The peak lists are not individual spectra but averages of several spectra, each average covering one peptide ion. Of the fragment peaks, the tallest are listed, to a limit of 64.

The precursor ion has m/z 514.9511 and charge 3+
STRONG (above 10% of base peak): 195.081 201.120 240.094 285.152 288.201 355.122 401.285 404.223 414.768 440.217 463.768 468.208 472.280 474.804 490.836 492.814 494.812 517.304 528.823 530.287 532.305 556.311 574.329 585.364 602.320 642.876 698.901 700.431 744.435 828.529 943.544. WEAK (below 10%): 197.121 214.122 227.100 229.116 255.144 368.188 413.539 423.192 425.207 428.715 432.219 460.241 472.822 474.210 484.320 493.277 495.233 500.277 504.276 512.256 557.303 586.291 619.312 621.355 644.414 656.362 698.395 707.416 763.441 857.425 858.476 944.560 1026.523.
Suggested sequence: VGQFPGVNGLGISAAR 0.99
Mods: none; Share of listed intensity explained: 29%
Peak annotations:
y4 404.223
y5 +I 517.304
y6 +G 574.329
y8 +GL 744.435
y9 +N 858.476
y12²⁺ +PGV 556.311
b3 +VGQ 285.152
b4 +F 432.219
b6 +PG 586.291
b11 1026.523
y5-NH3 500.277
y6-NH3 557.303
b5-NH3 512.256
PGVN internal 368.188
PGVNG internal 425.207

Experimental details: Sample species: Zea mays. Fragmentation type: CID.